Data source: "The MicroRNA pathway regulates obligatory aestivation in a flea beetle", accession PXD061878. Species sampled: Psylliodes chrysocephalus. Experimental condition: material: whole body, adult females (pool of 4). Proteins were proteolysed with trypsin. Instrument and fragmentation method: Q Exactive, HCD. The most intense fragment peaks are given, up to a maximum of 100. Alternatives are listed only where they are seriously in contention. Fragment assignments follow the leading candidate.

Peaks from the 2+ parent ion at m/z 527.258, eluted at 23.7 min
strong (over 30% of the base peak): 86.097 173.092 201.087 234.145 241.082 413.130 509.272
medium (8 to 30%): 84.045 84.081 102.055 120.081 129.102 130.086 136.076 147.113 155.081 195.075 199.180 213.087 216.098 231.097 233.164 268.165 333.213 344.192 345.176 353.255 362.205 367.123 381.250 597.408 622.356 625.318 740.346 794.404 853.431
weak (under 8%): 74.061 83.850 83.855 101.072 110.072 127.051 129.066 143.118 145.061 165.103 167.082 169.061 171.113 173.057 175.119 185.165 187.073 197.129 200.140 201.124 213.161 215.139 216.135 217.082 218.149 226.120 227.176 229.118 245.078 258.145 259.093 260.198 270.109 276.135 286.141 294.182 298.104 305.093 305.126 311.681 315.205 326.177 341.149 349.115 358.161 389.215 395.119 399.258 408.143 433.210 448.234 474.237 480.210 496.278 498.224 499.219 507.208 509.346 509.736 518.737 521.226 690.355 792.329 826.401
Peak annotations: y1 +K 147.113 | y2 +S 234.145 | y3 +V 333.213 | y4 +Y 496.278 | y5 +E 625.318 | y6 +D 740.346 | y7 +I 853.431 | b2 +AE 201.087 | y1-H2O 129.102 | y1-NH3 130.086 | y2-H2O 216.135 | y3-H2O 315.205 | a2 173.092 | internal EID 358.161 | internal DEY 408.143 | internal DEYV 507.208 | internal IDEY 521.226 | E-H2O immonium 84.045 | K-NH3 immonium 84.081 | L/I immonium 86.097 | E immonium 102.055 | Y immonium 136.076
Candidates: {"AEIDEYVSK": "secure, 99%"}
PTMs: none; Bonds covered: 7 of 8; Protein match: methenyltetrahydrofolate cyclohydrolase (PSYICH_LOCUS10215, A0A9P0GE35); Residues: 58-66; Measured neutral mass: 1052.501 Da; Residues the ladder does not order: A1-E2